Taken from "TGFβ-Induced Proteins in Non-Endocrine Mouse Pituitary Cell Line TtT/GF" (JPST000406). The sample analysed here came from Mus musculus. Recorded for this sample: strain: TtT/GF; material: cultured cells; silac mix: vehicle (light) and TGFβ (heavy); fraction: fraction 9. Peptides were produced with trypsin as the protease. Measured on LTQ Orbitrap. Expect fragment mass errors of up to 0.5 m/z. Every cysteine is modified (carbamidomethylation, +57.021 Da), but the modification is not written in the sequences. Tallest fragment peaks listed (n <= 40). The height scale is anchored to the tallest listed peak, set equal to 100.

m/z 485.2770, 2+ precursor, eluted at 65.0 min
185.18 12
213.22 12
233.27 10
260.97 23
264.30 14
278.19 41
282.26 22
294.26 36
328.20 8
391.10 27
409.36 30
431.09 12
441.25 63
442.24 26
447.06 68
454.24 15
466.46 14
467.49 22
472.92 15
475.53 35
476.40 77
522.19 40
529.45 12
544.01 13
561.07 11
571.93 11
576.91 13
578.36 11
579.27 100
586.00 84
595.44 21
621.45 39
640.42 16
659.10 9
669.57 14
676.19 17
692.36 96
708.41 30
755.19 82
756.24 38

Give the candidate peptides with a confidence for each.
YNLGLDLR[Label:13C(6)]
Match probability: 99%

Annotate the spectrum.
260.97 b_2-NH3 | 278.19 b_2 | 294.26 y_2 | 391.10 b_3 | 409.36 y_3 | 431.09 b_4-NH3 | 476.40 precursor-H2O^2 | 522.19 y_4 | 579.27 y_5 | 676.19 b_6 | 692.36 y_6

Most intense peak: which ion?
The m/z 579.27 peak is y_5, meaning the last 5 residues (GLDLR), charge 1+.

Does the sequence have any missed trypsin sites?
No missed sites.

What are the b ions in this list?
b2, b3 and b6.